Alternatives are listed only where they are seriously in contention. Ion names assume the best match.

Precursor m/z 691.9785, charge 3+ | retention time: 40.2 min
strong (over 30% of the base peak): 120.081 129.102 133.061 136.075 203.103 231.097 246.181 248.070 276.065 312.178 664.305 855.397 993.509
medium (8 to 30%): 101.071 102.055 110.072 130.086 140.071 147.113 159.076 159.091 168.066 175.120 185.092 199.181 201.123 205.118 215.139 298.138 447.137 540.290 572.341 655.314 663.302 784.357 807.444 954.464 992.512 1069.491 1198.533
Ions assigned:
175.120 y1 +R
312.178 y2 +H
540.290 y4 +ID
655.314 y5 +D
784.357 y6 +E
855.397 y7 +A
954.464 y8 +V
1069.491 y9 +D
1198.533 y10 +E
231.097 b2 +TE
203.103 a2
102.055 imm. E
110.072 imm. H
Plausible peptides:
1. TEGGSTETLEDVAEDIDHR: 0.99
Chemical formula: C83H132N24O38; Calculated mass: 2072.9134 Da; Error: +0.1 ppm; Share of listed intensity explained: 38%; Backbone bonds with an ion: 10 of 18; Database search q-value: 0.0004; Taxon: Saccharomyces cerevisiae; Observed mass: 2072.914 Da

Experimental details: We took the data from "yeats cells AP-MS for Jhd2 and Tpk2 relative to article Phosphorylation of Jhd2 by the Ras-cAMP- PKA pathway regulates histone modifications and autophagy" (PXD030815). The specimen is from Saccharomyces cerevisiae. Yeast grown in YPD to OD600 1.0; bead-beater lysis; anti-FLAG or IgG bead pull-down of tagged bait; on-bead reduction, alkylation, trypsin digestion; C18 desalting; nanoLC (PepMap C18, 70 min gradient) on Q Exactive HF, DDA; Proteome Discoverer search with phosphosites. Sample conditions: material: affinity-purified protein complexes from cell lysate; medium: YPD rich medium; time: grown to OD600 1.0; extract: anti-FLAG or IgG bead affinity purification, on-bead trypsin digest. The protein sample was treated with trypsin for digestion. Setup: Q Exactive HF, HCD.